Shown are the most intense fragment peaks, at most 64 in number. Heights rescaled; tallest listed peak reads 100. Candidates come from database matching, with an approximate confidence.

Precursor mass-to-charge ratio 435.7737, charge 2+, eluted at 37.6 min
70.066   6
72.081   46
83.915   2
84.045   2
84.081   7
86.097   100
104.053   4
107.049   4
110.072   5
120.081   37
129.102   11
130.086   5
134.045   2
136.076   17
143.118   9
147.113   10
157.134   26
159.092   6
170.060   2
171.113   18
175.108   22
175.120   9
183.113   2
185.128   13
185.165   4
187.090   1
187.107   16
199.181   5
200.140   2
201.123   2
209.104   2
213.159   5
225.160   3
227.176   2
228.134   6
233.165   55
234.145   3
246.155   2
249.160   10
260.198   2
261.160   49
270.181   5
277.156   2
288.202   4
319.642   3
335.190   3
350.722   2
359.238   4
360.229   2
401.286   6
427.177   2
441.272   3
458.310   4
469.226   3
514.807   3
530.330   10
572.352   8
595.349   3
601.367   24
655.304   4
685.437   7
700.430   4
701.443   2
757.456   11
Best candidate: LGVAEIIR
Chance of being right: 0.65
Next best: LGVAELIR, probability 0.30
Observed mass: 869.533 Da
Ion assignments under the best match: immonium L/I 86.097 | immonium V 72.081 | y5 601.367 | b2 171.113 | y7 757.456 | y4 530.330 | y1 175.120 | a2 143.118 | y3 401.286 | int(GVA) 228.134 | b3 270.181 | y6 700.430 | y2 288.202 | y6++ 350.722 | immonium E-H2O 84.045

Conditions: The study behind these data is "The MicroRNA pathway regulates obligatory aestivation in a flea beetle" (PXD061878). The biological material was derived from Psylliodes chrysocephalus. Recorded for this sample: material: whole body, adult females (pool of 4). Protease for the digest: trypsin. Fragmentation: HCD; instrument: Q Exactive.